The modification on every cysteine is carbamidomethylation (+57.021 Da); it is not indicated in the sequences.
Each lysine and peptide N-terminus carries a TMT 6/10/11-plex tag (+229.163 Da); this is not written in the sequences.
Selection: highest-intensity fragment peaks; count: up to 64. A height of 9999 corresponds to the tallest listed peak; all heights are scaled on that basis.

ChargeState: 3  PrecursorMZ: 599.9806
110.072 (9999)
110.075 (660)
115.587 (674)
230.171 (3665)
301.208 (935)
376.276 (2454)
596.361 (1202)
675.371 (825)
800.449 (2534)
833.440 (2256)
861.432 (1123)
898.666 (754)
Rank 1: ALCTGEHGFGYK [0.99]
Monoisotopic mass: 1796.9285 Da
Matched intensity: 92%
Cleavages seen: 6 of 11
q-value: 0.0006
Measured neutral mass: 1796.920 Da
Order taken from the database: L2-T4, G5-E6, G8-F9, G10-Y11
Ions assigned:
Imm-H	110.072
tag ion	230.171
b1	301.208
y1	376.276
y3	596.361
b4	675.371
y5	800.449
a6	833.440
b6	861.432

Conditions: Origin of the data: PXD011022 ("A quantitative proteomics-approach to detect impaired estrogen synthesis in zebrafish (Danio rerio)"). Organism of origin: Danio rerio. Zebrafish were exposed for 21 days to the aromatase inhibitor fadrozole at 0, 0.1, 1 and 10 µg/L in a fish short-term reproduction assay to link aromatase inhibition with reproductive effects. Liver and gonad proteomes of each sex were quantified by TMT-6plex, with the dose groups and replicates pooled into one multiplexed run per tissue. Conditions of this sample: material: liver; time: 21 days exposure. Digestion was done with trypsin. Spectra were acquired on Q Exactive.